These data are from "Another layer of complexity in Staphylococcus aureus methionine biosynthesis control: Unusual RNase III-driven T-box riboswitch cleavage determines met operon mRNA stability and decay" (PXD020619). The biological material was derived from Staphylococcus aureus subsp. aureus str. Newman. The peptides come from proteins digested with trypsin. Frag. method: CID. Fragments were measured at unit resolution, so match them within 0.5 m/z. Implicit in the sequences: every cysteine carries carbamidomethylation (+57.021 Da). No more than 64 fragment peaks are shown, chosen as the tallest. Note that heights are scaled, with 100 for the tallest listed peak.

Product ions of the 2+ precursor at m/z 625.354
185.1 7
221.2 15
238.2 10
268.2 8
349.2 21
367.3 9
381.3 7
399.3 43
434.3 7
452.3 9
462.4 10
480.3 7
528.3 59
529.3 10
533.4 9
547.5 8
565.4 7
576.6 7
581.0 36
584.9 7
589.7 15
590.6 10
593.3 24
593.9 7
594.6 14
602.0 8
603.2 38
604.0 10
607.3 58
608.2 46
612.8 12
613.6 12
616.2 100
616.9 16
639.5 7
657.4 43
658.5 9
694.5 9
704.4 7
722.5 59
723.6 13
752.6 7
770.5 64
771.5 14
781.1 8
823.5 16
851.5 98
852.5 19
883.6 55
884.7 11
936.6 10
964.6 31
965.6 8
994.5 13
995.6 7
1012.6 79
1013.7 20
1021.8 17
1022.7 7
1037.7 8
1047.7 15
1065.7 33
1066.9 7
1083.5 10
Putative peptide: AR(+10)EIIEEITR(+10) (0.99)
Calculated monoisotopic mass: 1248.6941 Da
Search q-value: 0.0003
Protein match: Polyribonucleotide nucleotidyltransferase (pnp, A6QGH3)
Protein's organism: Staphylococcus aureus
Residues the ladder does not order: A1-R2
Peak annotations: 616.2 precursor-H2O^2, 851.5 b7, 1012.6 y8, 770.5 y6, 722.5 b6, 528.3 y4, 883.6 y7, 399.3 y3, 657.4 y5, 1065.7 b9, 964.6 b8, 349.2 b3-H2O, 1013.7 y8+i, 852.5 b7+i, 823.5 a7, 1047.7 b9-H2O, 221.2 b2-NH3, 771.5 y6+i, 723.6 b6+i, 884.7 y7+i, 238.2 b2, 462.4 b4-H2O, 529.3 y4+i, 367.3 b3, 694.5 a6, 658.5 y5+i, 533.4 b9^2, 452.3 a4, 965.6 b8+i, 268.2 y2-H2O, 1037.7 a9, 185.1 y1, 565.4 a5, 1066.9 b9+i, 381.3 y3-H2O, 752.6 y6-H2O, 639.5 y5-H2O, 704.4 b6-H2O, 480.3 b4